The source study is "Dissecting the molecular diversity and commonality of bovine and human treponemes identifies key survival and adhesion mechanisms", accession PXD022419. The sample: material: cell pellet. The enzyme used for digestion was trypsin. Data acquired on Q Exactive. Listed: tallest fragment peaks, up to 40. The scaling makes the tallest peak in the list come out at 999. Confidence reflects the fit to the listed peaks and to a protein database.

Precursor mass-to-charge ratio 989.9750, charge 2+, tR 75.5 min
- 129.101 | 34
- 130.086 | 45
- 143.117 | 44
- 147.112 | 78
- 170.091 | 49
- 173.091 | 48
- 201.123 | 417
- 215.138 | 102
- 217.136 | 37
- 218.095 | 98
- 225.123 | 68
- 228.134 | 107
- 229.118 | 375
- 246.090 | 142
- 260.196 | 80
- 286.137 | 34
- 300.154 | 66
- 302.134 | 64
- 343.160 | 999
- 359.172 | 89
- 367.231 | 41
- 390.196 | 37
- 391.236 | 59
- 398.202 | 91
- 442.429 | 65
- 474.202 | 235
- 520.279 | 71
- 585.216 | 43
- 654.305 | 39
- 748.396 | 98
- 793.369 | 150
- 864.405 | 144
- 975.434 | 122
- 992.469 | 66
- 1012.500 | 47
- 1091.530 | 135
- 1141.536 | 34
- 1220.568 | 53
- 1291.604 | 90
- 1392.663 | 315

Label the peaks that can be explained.
y1 at 147.112, y2 at 260.196, y3 at 391.236, y4 at 520.279, y7 at 793.369, y8 at 864.405, y9 at 992.469, y10 at 1091.530, y11 at 1220.568, y13 at 1392.663, b2 at 229.118, b3 at 343.160, b4 at 474.202, y1-H2O at 129.101, y1-NH3 at 130.086, y9-NH3 at 975.434, a2 at 201.123, internal-TA at 173.091, internal-IT at 215.138, internal-NM-CO at 218.095, internal-IN at 228.134, internal-NM at 246.090, internal-TAE at 302.134, internal-INM at 359.172

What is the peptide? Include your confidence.
DINMITAEVQAGSEEMLK
Confidence: very strong
Likely interfering peptide: ELGIDVVIESTGLYTNEK (2+), giving b3 at 300.154, y3 at 390.196, y5 at 654.305, y10 at 1141.536